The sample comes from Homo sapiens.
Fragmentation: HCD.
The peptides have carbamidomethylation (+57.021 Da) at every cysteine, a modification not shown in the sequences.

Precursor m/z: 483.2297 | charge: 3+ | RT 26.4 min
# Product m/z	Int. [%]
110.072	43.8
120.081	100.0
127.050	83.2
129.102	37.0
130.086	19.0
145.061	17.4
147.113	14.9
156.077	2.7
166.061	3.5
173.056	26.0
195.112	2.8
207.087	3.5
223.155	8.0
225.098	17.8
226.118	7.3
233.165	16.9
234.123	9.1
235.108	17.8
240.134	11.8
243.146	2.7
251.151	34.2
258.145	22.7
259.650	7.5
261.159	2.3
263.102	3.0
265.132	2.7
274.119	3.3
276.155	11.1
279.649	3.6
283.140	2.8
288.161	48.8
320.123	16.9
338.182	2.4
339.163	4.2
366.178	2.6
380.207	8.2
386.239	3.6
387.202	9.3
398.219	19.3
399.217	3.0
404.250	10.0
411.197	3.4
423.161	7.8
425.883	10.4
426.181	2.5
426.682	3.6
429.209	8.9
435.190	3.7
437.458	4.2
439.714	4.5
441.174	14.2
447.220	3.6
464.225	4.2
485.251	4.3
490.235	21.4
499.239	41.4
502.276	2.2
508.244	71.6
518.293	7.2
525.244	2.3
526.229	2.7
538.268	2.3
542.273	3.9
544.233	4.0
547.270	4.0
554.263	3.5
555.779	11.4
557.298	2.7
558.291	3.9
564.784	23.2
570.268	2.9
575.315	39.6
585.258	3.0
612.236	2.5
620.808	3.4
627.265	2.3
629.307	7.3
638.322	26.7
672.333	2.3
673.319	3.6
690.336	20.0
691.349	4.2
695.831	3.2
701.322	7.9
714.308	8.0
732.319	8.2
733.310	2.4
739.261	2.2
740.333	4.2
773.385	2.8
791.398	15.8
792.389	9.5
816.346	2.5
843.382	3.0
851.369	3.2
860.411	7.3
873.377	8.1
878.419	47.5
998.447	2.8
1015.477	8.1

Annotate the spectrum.
- 120.08: imm. F
- 508.24: y9++
- 288.16: y5++
- 878.42: y8
- 110.07: imm. H
- 499.24: y9-H2O++
- 575.32: y5
- 129.10: y1-H2O
- 251.15: internal LH
- 638.32: y11++
- 173.06: b2
- 564.78: y10++
- 258.15: y2-H2O
- 690.34: y6
- 398.22: internal FLH
- 130.09: y1-NH3
- 235.11: internal DF-CO
- 225.10: internal HS
- 145.06: a2
- 233.17: internal FL-CO
- 320.12: b3
- 791.40: y7
- 147.11: y1
- 441.17: internal HSTN(deam)
- 555.78: y10-H2O++
- 276.16: y2
- 425.88: y11+++
- 404.25: y3
- 429.21: internal GNKE
- 873.38: b8
- 1015.48: y9
- 223.16: internal LH-CO
- 259.65: y4++
- 629.31: y11-H2O++
- 860.41: y8-H2O
- 518.29: y4
- 439.71: y8++
- 485.25: internal FLHS
- 464.23: y12+++
- 740.33: b7-H2O
- 558.29: y5-NH3
- 542.27: a5
- 673.32: y6-NH3
- 386.24: y3-H2O
- 279.65: y5-NH3++
- 207.09: internal HS-H2O
- 695.83: y12++
- 263.10: internal DF
- 570.27: b5
- 998.45: y9-NH3
- 773.39: y7-H2O
- 243.15: internal NK
- 557.30: y5-H2O
- 338.18: internal LHS
- 672.33: y6-H2O
- 261.16: internal FL

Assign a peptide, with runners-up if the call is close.
GDFLHSTN(deam)GNKEK (99%)